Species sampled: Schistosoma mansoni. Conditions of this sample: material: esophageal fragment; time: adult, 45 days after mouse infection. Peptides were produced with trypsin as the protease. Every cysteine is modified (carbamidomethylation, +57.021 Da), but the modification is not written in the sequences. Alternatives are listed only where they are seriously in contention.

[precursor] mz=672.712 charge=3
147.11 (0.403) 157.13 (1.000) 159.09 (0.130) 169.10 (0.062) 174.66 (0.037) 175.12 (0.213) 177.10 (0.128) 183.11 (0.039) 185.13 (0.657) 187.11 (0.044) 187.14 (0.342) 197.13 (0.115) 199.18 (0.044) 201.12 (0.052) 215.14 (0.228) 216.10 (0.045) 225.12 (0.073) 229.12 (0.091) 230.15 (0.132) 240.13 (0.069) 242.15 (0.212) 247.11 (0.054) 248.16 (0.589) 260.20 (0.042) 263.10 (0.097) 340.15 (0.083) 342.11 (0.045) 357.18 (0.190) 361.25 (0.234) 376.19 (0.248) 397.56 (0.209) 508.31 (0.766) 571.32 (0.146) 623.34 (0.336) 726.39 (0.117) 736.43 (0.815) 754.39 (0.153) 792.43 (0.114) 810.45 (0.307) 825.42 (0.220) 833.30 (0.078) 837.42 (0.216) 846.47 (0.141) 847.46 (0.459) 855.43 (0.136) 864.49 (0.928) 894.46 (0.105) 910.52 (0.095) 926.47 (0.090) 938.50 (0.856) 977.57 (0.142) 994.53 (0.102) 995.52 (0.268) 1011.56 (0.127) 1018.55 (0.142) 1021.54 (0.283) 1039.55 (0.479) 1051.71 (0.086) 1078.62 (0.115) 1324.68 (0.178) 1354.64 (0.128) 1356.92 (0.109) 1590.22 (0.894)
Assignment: IATERPAAQTLQLDFLTK
Confidence in the match: almost certain
Modified residues: none | Monoisotopic mass: 2015.1051 Da | Explained intensity: 71% | Bond coverage: 12 of 17 | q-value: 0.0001 | Source protein: Dynactin subunit 6 (A0A3Q0KM93) | Protein positions: 146-163 | Precursor neutral mass: 2015.114 Da
Assigned peaks:
y1	147.11
y2	248.16
y3	361.25
y4	508.31
y5	623.34
y6	736.43
y7	864.49
y8	977.57
y9	1078.62
b2	185.13
b5	571.32
b8	810.45
b9	938.50
b10	1039.55
y2-H2O	230.15
y7-H2O	846.47
y7-NH3	847.46
b10-H2O	1021.54
a2	157.13
a9	910.52
a10	1011.56
int. PA	169.10
int. TL-CO	187.14
int. TL-H2O	197.13
int. LD-CO	201.12
int. TL	215.14
int. LD	229.12
int. PAA	240.13
int. LQ	242.15
int. DF	263.10
int. QLD	357.18
int. LDF	376.19